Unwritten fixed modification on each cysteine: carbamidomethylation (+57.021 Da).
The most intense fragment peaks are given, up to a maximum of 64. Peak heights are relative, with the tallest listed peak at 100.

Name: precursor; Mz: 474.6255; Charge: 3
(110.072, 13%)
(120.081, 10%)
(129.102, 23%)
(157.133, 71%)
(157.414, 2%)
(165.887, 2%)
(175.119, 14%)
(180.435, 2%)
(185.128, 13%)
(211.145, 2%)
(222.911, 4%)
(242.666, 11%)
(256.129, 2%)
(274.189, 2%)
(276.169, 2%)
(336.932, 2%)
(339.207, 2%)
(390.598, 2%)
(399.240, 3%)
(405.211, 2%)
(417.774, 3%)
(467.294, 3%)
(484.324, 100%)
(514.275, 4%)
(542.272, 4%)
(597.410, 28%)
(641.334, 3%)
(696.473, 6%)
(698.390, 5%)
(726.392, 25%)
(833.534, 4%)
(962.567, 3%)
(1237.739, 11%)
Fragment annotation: y1 +R (175.12), y2 +V (274.19), y4 +PL (484.32), y4²⁺ (242.67), y5 +L (597.41), y6 +V (696.47), y7 +H (833.53), y10 +FKE (1237.74), b2 +AI (185.13), b6 (726.39), y4-NH3 (467.29), a2 (157.13), internal-LP (211.15), internal-FK (276.17), internal-FKE (405.21), internal-FKEH (542.27), immonium H (110.07), immonium F (120.08)
Ranking:
1) AIFKEHVLPLVR [firm, 99%]
Chemical formula: C68H112N18O15
Intensity explained: 84%
Bond coverage: 7 of 11
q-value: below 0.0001
Organism: Nitrososphaera viennensis

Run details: The analysed material came from Nitrososphaera viennensis EN76. Sample details: strain: EN76; material: cells; treatment: copper limitation (TETA chelator); time: 13 days; extract: TRIzol protein extract. The protein sample was treated with trypsin for digestion. Instrument used: Q Exactive Plus. The software merged each recognised isotope cluster into one peak at charge 1.